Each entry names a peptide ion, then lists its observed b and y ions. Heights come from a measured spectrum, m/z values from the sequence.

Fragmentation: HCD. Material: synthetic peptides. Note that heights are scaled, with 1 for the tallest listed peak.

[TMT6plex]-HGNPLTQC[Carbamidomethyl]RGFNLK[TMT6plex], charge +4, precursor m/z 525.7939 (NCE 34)
m/z = 184.118; i = 0.07; label = b1++
m/z = 212.629; i = 0.04; label = b2++
m/z = 269.650; i = 0.67; label = b3++
m/z = 318.177; i = 0.33; label = b4++
m/z = 367.229; i = 0.09; label = b1
m/z = 376.276; i = 0.22; label = y1
m/z = 424.251; i = 0.12; label = b2
m/z = 482.301; i = 0.03; label = y6++
m/z = 489.360; i = 0.07; label = y2
m/z = 521.627; i = 0.01; label = y11+++
m/z = 538.294; i = 0.93; label = b3
m/z = 562.316; i = 0.14; label = y7++
m/z = 603.403; i = 0.05; label = y3
m/z = 626.345; i = 0.22; label = y8++
m/z = 675.849; i = 0.01; label = b10++
m/z = 676.869; i = 1.00; label = y9++
m/z = 733.411; i = 0.13; label = y10++
m/z = 781.937; i = 0.07; label = y11++
m/z = 806.404; i = 0.01; label = b12++
m/z = 807.493; i = 0.04; label = y5

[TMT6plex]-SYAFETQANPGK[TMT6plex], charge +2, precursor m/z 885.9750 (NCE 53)
m/z = 317.202; i = 1.00; label = b1
m/z = 376.276; i = 0.19; label = y1
m/z = 433.297; i = 0.10; label = y2
m/z = 480.266; i = 0.63; label = b2
m/z = 530.350; i = 0.23; label = y3
m/z = 551.303; i = 0.50; label = b3
m/z = 644.393; i = 0.02; label = y4
m/z = 698.371; i = 0.16; label = b4
m/z = 827.414; i = 0.10; label = b5
m/z = 928.461; i = 0.02; label = b6

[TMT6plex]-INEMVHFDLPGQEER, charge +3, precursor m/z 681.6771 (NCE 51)
m/z = 175.119; i = 0.22; label = y1
m/z = 304.162; i = 0.14; label = y2
m/z = 343.254; i = 0.25; label = b1
m/z = 433.204; i = 0.02; label = y3
m/z = 457.297; i = 0.39; label = b2
m/z = 586.340; i = 1.00; label = b3
m/z = 618.284; i = 0.05; label = y5
m/z = 715.337; i = 0.11; label = y6
m/z = 717.380; i = 0.41; label = b4
m/z = 816.449; i = 0.09; label = b5
m/z = 828.421; i = 0.07; label = y7
m/z = 943.448; i = 0.01; label = y8